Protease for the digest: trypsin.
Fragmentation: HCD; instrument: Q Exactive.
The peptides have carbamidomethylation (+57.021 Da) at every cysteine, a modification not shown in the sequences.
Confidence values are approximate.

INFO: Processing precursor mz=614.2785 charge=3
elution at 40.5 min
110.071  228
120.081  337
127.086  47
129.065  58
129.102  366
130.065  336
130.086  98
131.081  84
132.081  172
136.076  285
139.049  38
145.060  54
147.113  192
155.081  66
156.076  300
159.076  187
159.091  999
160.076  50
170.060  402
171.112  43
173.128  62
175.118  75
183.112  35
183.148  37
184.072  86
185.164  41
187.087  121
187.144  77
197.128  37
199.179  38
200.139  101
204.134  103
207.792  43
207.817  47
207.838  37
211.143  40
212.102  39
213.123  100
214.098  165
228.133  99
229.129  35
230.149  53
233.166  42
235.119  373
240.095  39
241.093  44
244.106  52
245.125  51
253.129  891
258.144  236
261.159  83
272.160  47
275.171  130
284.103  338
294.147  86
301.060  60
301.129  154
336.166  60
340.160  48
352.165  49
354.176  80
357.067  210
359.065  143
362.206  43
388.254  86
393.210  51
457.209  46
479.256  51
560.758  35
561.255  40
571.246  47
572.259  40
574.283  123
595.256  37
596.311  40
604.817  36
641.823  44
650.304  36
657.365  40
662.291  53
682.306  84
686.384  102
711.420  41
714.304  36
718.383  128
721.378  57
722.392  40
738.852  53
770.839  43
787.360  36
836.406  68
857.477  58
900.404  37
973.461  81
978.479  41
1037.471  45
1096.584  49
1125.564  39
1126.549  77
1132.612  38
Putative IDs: {"WNLGWM[+15.9949]HDTLNYM[+15.9949]K": "99%"}
Mods: oxidation on M6 and oxidation on M13
Chemical formula: C83H117N21O23S2
Error: +3.5 ppm
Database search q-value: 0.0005
Neutral mass: 1839.814 Da
Interpreted peaks: 110.071 -> imm. H, 129.102 -> y1-H2O, 130.086 -> y1-NH3, 136.076 -> imm. Y, 147.113 -> y1, 159.091 -> imm. W, 230.149 -> y2-CH4SO, 284.103 -> b2-NH3, 294.147 -> y2, 301.129 -> b2, 393.210 -> y3-CH4SO, 457.209 -> y3, 571.246 -> y4, 682.306 -> y11-CH4SO++, 714.304 -> y11++, 738.852 -> y12-CH4SO++, 770.839 -> y12++, 836.406 -> y7-CH4SO, 900.404 -> y7, 1037.471 -> y8